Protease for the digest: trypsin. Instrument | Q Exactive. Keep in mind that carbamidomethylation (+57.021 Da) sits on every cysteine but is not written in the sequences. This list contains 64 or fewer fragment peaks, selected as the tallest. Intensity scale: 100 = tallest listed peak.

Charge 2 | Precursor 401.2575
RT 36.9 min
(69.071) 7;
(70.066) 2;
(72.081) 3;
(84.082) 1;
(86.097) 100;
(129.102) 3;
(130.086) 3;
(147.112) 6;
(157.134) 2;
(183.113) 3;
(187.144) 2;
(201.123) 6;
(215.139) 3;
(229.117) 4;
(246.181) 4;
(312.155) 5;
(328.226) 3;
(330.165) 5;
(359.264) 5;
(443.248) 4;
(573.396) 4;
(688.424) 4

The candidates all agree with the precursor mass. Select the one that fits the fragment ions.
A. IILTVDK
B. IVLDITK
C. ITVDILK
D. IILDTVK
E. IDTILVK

Chosen: E (IDTILVK). For the b and y ions, the match counts are 2 for A, 2 for B, 3 for C, 3 for D and 8 for E.

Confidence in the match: 0.99
Peaks accounted for: 72.081 imm V, 84.082 imm K-NH3, 86.097 imm L/I, 129.102 y1-H2O+, 130.086 y1-NH3+, 147.112 y1+, 187.144 internal TI-CO, 201.123 a2+, 215.139 internal TI, 229.117 b2+, 246.181 y2+, 312.155 b3-H2O+, 330.165 b3+, 359.264 y3+, 443.248 b4+, 573.396 y5+, 688.424 y6+